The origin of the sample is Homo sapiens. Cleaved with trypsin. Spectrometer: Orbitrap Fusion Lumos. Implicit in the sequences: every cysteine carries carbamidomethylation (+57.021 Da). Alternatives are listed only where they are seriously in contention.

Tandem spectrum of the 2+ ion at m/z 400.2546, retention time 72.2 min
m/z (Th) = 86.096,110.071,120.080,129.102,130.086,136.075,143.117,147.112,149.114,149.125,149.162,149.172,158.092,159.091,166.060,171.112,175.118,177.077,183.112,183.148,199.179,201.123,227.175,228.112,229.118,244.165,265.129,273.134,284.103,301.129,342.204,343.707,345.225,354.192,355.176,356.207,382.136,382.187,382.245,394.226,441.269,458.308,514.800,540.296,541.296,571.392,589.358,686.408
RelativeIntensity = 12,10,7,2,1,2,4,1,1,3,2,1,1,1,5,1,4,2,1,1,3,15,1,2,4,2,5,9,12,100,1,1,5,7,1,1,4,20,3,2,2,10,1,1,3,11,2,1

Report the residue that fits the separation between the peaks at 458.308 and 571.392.
The two peaks differ by 113.084; this matches leucine or isoleucine (L/I), residue mass 113.084.

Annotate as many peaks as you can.
ion	m/z
y1 +R	175.12
y3 +VA	345.23
y4 +L	458.31
y5 +L	571.39
b2 +DL	229.12
b3 +L	342.20
y1-17	158.09
a2	201.12
immonium L/I	86.10

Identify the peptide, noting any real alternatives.
1. DLLLVAR, 0.85
2. something unlisted, 0.15

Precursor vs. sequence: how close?
The m/z calculates to 400.2554, so the error is -2.1 ppm.

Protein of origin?
Plexin-B3 (PLXNB3, Q9ULL4), residues 184 to 190.